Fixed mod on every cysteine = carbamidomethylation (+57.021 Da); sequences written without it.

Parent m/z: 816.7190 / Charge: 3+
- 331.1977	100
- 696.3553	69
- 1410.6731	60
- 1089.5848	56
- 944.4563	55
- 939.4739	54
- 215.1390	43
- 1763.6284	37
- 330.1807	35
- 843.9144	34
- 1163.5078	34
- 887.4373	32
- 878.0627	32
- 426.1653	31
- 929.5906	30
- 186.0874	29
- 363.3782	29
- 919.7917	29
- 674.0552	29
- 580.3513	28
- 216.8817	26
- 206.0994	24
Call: GVDDLDFYIGDEAVDKPTYSTK
ID confidence: uncertain
Precursor neutral mass: 2447.135 Da
Peak identities: 426.1653 = int DFY, 696.3553 = y6, 843.9144 = y15^2, 939.4739 = y8, 1410.6731 = y13

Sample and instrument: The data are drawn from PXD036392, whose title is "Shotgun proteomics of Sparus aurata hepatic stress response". The specimen is from Sparus aurata. Experimental condition: material: liver; trial: overcrowding; time: 54 days. The peptides come from proteins digested with trypsin. Acquisition was done on Q Exactive.